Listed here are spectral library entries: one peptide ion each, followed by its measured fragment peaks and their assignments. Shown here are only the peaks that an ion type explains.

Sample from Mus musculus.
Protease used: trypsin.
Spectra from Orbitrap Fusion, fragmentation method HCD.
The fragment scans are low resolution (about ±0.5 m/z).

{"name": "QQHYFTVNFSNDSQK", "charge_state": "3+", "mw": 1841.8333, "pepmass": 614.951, "mz_array": [120.25, 136.19, 147.10, 362.27, 394.14, 403.32, 413.14, 678.33, 679.33, 725.24, 805.40, 825.37, 826.25, 904.58, 922.35, 939.41, 940.34, 1018.47, 1021.45, 1139.66], "intensity_array": [45, 72, 45, 18, 40, 24, 20, 100, 41, 41, 41, 49, 30, 29, 28, 73, 40, 15, 11, 7], "ann": ["F immonium", "Y immonium", "y1", "y3", "b3", "b6^2+", "y7^2+", "y6", "y6 iso1", "y12^2+", "b6", "y7", "y7 iso1", "b7", "y8-17", "y8", "y8 iso1", "b8", "y9-17", "y10"]}
Certainty: very strong, 99%